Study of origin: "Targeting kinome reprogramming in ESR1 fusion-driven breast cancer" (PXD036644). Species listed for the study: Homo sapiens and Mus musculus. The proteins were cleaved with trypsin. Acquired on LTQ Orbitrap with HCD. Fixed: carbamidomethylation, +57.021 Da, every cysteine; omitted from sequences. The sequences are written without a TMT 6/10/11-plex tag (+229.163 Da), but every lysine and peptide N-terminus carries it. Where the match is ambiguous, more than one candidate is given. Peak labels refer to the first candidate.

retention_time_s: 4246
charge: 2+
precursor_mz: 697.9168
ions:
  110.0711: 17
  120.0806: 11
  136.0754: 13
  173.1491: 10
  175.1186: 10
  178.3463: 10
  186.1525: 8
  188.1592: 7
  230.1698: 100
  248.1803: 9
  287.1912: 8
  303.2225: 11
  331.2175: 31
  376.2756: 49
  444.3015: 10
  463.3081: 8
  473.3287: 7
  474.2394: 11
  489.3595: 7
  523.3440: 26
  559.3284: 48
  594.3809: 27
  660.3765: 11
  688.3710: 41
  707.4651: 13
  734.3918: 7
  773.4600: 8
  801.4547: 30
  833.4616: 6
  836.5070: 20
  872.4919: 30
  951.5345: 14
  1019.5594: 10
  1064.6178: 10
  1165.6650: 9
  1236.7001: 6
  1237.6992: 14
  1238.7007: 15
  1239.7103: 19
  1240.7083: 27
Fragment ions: 120.0806 F immonium; 230.1698 tag ion; 303.2225 a1+; 331.2175 b1+; 376.2756 y1+; 444.3015 b2+; 523.3440 y2+; 559.3284 b3+; 594.3809 y3+; 660.3765 a4+; 688.3710 b4+; 707.4651 y4+; 773.4600 a5+; 801.4547 b5+; 836.5070 y5+; 872.4919 b6+; 951.5345 y6+; 1019.5594 b7+; 1064.6178 y7+
Peptide: TIDELAFK
ID confidence: secure, 99%
Not ruled out: nothing close
Mods: only the fixed ones; Chemical formula: C59[13C]8H109N11[15N]2O18; Calculated monoisotopic mass: 1393.8223 Da; Precursor error: -2.3 ppm; Explained intensity: 69%; Measured neutral mass: 1393.819 Da; Stretches of unproven order: none